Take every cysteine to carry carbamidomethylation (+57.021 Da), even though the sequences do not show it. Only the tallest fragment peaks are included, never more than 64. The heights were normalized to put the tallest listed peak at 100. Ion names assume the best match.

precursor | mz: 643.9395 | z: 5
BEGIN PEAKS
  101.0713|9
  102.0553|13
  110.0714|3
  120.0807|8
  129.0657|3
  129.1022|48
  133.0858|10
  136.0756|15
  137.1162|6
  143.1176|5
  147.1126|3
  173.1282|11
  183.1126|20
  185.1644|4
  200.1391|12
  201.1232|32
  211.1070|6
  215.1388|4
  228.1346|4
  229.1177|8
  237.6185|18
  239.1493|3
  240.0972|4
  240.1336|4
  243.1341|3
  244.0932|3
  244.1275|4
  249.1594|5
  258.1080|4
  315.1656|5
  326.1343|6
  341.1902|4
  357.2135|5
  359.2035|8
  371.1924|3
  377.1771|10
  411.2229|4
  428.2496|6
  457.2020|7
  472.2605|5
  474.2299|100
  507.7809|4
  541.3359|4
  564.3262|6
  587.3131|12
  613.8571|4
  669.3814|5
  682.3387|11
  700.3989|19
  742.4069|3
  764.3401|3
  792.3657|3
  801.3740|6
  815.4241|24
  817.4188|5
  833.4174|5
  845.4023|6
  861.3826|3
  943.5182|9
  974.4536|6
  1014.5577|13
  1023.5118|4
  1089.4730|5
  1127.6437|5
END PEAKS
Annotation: 377.18 y3 +SRD; 474.23 y4 +P; 237.62 y4++; 587.31 y5 +L; 700.40 y6 +L; 815.42 y7 +D; 943.52 y8 +K; 472.26 y8++; 1014.56 y9 +A; 507.78 y9++; 1127.64 y10 +I; 564.33 y10++; 613.86 y11++ +V; 742.41 y13++ +EQ; 229.12 b2 +EV; 457.20 y4-NH3; 211.11 b2-H2O; 326.13 b3-H2O; 682.34 b6-H2O; 845.40 b7-H2O; 974.45 b8-H2O; 1089.47 b9-H2O; 801.37 b13-H2O++; 102.06 a1; 201.12 a2; 200.14 AK internal; 215.14 LE-CO internal; 228.13 QV internal; 240.10 EQ-H2O internal; 243.13 LE internal; 244.09 DQ internal; 244.13 KD internal; 258.11 EQ internal; 315.17 AKD internal; 341.19 PSR internal; 357.21 DLK internal; 371.19 QLE internal; 428.25 IAKD internal; 101.07 immonium Q; 136.08 immonium Y
Peptide call: EVDLKDYEDQQKQLEQVIAKDLLPSRD
Conf.: 0.90
Elemental formula: C139H227N37O50 | Calculated mass: 3214.6358 Da | Share of listed intensity explained: 71% | Backbone bonds with an ion: 11 of 26 | Protein's organism: Homo sapiens | Residues whose order the peaks leave open: E1-V2, D3-L14, E15-Q16, S25-D27

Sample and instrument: The biological source of the sample is Homo sapiens. The sample: material: breast tumour tissue (FFPE) spiked with super-SILAC mix. Fragmentation by HCD.